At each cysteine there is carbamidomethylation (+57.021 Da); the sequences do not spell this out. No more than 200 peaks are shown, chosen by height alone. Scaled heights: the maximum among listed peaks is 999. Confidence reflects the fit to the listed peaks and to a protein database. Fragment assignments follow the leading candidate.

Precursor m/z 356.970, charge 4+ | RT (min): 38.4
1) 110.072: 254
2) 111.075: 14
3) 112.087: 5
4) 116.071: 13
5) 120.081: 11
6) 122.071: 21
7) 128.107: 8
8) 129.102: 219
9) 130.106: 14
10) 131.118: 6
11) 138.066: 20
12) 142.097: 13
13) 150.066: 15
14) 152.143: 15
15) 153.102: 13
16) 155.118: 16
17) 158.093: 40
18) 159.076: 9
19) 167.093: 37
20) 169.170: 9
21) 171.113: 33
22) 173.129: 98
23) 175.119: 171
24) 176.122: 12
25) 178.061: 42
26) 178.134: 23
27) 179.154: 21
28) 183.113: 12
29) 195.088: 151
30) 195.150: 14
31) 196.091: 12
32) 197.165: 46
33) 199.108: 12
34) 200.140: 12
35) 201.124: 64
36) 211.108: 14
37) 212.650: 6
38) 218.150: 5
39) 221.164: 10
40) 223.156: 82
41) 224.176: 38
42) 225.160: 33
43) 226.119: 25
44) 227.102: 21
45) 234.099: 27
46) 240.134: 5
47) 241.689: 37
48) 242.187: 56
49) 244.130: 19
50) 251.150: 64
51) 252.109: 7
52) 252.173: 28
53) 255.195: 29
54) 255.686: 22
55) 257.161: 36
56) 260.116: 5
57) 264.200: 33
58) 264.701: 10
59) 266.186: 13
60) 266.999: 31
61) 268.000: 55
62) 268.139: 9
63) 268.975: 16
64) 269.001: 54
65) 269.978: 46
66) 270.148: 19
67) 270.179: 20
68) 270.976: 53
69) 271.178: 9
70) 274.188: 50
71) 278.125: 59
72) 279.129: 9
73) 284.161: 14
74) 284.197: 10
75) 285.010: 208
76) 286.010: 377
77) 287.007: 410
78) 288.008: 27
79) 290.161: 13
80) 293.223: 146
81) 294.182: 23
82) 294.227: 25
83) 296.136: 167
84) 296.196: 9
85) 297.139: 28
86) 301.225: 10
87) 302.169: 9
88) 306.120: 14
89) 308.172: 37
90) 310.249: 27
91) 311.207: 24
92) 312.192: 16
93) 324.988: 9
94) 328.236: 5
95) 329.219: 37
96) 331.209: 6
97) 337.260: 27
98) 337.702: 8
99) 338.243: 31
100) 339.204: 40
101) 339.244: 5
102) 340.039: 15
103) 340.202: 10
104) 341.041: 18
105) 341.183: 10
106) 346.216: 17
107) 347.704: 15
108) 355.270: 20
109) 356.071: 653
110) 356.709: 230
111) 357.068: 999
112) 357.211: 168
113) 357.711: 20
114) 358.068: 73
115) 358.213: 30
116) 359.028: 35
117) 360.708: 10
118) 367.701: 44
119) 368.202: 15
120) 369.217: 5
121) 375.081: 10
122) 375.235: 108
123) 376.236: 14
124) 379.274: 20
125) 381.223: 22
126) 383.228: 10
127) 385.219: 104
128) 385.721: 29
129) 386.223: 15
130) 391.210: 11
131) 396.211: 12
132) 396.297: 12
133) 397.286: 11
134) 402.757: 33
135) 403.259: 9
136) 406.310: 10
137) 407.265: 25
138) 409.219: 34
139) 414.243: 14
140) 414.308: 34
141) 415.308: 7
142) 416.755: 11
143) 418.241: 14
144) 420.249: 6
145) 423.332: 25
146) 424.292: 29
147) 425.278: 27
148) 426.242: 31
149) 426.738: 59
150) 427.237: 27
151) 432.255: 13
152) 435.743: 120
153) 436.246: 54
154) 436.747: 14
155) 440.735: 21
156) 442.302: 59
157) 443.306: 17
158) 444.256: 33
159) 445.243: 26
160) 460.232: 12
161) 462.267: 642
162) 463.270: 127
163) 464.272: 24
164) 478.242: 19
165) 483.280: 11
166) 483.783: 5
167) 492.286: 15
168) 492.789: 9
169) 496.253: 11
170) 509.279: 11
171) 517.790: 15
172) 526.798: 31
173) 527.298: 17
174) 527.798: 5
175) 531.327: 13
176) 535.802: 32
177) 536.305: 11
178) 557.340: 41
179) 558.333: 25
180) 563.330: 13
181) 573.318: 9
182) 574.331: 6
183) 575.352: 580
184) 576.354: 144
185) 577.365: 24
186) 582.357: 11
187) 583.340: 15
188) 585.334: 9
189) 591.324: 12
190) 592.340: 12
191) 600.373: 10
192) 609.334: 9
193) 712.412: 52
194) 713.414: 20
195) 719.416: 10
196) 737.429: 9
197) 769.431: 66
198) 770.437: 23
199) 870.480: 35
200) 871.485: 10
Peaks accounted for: y1+ +R 175.119 | y2+ +V 274.188 | y3+ +T 375.235 | y4+ +S 462.267 | y5+ +I 575.352 | y6+ +H 712.412 | y7+ +G 769.431 | y7++ 385.219 | y8+ +T 870.480 | y8++ 435.743 | y9++ +L 492.286 | y10++ +S 535.802 | y11++ +L 592.340 | b2+ +LK 242.187 | b3+ +L 355.270 | b4+ +S 442.302 | y1-NH3+ 158.093 | y2-NH3+ 257.161 | y4-H2O+ 444.256 | y4-NH3+ 445.243 | y5-H2O+ 557.340 | y6-H2O++ 347.704 | y8-H2O++ 426.738 | y9-H2O++ 483.280 | y10-H2O++ 526.798 | y11-H2O++ 583.340 | b2-H2O+ 224.176 | b2-NH3+ 225.160 | b3-H2O+ 337.260 | b3-NH3+ 338.243 | b4-H2O+ 424.292 | b4-NH3+ 425.278 | b4-H2O++ 212.650 | b8-H2O++ 416.755 | a4+ 414.308 | internal TG 159.076 | internal GH-CO 167.093 | internal LS-CO 173.129 | internal LS-H2O 183.113 | internal GH 195.088 | internal LS 201.124 | internal HI-CO 223.156 | internal HI 251.150 | internal TGH-H2O 278.125 | internal SLT-H2O 284.161 | internal TGH 296.136 | internal SLT 302.169 | internal GHI 308.172 | internal KLS-H2O 311.207 | internal KLS 329.219 | internal LTGH 409.219 | immonium H 110.072 | immonium R-NH3 112.087 | immonium H 13C 111.075 | y1+ 13C 176.122 | internal GH 13C 196.091 | internal TGH-H2O 13C 279.129 | internal TGH 13C 297.139 | b3-NH3+ 13C 339.244 | y3+ 13C 376.236 | y7++ 13C 385.721 | y7++ 13C2 386.223 | a4+ 13C 415.308 | y8-H2O++ 13C 427.237 | y8++ 13C 436.246 | y8++ 13C2 436.747 | b4+ 13C 443.306 | y4+ 13C 463.270 | y4+ 13C2 464.272 | y9-H2O++ 13C 483.783 | y9++ 13C 492.789 | y10-H2O++ 13C 527.298 | y10-H2O++ 13C2 527.798 | y10++ 13C 536.305 | y5+ 13C 576.354 | y6+ 13C 713.414 | y7+ 13C 770.437 | y8+ 13C 871.485
Putative peptide: LKLSLTGHISTVR, 98%
Elemental formula: C63H113N19O18
Calculated mass: 1423.8511 Da
Explained intensity: 45%
Protein: Pleiotropic regulator 1 (PLRG1, O43660)
Stretches of unproven order: L1-K2

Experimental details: The sample was prepared from Homo sapiens. The digest was prepared with trypsin. Which fragmentation method? HCD.